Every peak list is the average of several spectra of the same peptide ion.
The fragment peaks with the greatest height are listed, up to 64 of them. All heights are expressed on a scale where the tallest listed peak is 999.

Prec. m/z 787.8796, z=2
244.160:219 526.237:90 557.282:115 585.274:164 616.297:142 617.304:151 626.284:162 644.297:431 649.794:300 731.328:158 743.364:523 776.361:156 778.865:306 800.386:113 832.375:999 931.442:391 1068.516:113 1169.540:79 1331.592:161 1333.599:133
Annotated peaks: 244.160 [y2], 557.282 [y5], 832.375 [y8], 1068.516 [y10], 1169.540 [y11], 585.274 [y11++], 649.794 [y12++], 731.328 [y13++], 644.297 [b5], 743.364 [b6], 800.386 [b7], 931.442 [b8], 1331.592 [b12], 526.237 [y10-NH3++], 626.284 [b5-H2O], 616.297 [a5], 778.865 [prec-H2O++]
ID: IYETHVGMSSPEPK
Estimated confidence: 0.99
Modifications: none | Formula: C69H107N17O23S | Calculated monoisotopic mass: 1573.7446 Da | Intensity explained: 91% | Protein: 1,4-alpha-glucan-branching enzyme 2, chloroplastic/amyloplastic (SBE1, Q08047) | Position in protein: 289-302 | Species: Zea mays

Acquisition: Sampled organism(s): Zea mays. MS/MS fragmentation: CID.